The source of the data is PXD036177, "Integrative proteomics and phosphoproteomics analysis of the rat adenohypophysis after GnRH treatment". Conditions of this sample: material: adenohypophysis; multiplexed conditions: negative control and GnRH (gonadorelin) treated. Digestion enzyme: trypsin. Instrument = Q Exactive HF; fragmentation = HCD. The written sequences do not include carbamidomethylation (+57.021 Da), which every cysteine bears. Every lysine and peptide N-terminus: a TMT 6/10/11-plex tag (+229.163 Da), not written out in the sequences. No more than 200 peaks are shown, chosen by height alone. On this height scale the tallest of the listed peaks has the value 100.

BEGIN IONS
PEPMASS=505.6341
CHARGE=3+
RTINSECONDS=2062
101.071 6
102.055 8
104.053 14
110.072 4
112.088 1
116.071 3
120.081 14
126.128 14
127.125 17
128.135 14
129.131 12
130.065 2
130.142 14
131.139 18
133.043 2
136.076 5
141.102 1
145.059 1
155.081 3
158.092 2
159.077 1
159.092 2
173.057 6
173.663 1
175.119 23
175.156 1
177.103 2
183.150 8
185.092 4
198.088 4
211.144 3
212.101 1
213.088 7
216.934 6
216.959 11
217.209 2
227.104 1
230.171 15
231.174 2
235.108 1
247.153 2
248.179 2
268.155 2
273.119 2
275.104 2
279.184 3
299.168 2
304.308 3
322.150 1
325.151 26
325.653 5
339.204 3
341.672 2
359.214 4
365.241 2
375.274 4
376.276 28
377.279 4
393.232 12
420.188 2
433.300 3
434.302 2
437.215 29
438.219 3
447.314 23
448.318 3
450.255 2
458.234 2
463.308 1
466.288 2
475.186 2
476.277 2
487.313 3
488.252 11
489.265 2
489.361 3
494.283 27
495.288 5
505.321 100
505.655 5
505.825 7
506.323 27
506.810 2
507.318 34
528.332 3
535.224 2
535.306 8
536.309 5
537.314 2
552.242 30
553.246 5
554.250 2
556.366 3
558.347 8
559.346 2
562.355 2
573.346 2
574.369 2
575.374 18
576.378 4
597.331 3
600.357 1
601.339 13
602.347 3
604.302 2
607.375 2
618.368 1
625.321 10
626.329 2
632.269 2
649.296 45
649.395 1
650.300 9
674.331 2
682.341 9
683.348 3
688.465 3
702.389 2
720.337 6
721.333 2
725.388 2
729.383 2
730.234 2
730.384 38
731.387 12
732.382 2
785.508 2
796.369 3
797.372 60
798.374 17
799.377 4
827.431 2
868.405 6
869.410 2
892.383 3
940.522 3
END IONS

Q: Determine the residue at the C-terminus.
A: Residue: lysine (K).

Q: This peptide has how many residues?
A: It contains 9 residues.

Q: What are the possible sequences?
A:
1. EEIEPLQAK (almost certain)

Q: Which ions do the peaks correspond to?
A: 101.071 imm. Q | 102.055 imm. E | 126.128 reporter | 127.125 reporter | 128.135 reporter | 129.131 reporter | 130.142 reporter | 131.139 reporter | 230.171 intact tag | 231.174 intact tag+i | 339.204 int(PLQ) | 359.214 b1 | 376.276 y1 | 377.279 y1+i | 447.314 y2 | 448.318 y2+i | 488.252 b2 | 558.347 y3-NH3 | 559.346 y3-NH3+i | 573.346 a3 | 575.374 y3 | 576.378 y3+i | 601.339 b3 | 602.347 b3+i | 688.465 y4 | 702.389 a4 | 730.384 b4 | 731.387 b4+i | 785.508 y5 | 827.431 b5 | 940.522 b6

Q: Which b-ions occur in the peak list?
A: b1, b2, b3, b4, b5 and b6.

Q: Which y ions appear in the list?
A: y1, y2, y3, y4 and y5.

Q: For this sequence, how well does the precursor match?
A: Using the theoretical m/z of 505.6325, one obtains an error of +3.1 ppm.

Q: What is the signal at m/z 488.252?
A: For m/z 488.252, the assignment is b2: the first 2 residues (EE), charge 1+.